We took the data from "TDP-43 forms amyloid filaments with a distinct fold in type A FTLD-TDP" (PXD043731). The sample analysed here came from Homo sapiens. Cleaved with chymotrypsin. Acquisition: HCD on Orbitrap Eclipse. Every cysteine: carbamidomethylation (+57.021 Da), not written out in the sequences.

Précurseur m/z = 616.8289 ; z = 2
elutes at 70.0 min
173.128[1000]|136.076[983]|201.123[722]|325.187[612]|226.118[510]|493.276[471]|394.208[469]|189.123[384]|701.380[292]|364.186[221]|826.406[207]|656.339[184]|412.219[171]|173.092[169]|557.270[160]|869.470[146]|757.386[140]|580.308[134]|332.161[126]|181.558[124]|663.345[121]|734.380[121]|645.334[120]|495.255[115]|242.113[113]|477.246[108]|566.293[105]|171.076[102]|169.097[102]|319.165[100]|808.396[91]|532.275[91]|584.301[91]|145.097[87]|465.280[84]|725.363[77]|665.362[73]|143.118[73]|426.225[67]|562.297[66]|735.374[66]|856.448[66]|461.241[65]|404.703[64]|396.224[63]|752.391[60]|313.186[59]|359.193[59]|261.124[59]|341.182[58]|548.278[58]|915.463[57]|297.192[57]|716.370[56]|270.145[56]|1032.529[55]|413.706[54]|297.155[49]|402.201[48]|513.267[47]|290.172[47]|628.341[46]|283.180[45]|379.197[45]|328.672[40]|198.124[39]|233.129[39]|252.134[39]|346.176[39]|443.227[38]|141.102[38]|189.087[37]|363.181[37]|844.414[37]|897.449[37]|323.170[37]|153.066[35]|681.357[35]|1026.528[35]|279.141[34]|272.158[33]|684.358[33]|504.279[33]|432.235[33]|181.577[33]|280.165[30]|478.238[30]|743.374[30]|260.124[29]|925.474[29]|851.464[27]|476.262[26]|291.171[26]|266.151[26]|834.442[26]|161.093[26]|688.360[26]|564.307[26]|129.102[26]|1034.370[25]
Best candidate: SIYPAPQVSTAV - confident
Modified residues: none; Calculated mass: 1231.6449 Da; Precursor mass error: -1.3 ppm; Intensity explained: 60%; Precursor neutral mass: 1231.643 Da; Termini: one end was not made by the enzyme; Stretches of unproven order: S1-I2, P6-Q7, A11-V12
Fragment annotation: a2 173.128, imm(Y) 136.076, b2 201.123, internal PQV 325.187, internal PAPQV 493.276, internal PAPQ 394.208, y2 189.123, y7 701.380, b3 364.186, internal PQVS 412.219, y9 869.470, b7 757.386, internal PAPQVS 580.308, internal YPA 332.161, internal STA-H2O 242.113, b5 532.275, internal PQVSTA 584.301, b8 856.448, b4 461.241, internal APQV 396.224, y4-H2O 359.193, y10 1032.529, internal APQ 297.155, internal PQVST 513.267, y3 290.172, b3-H2O 346.176, b4-H2O 443.227, b10-H2O 1026.528, y3-H2O 272.158, y7-NH3 684.358, a5 504.279, internal STA 260.124, b9-H2O 925.474, y9-H2O 851.464, y5 476.262, internal PAP 266.151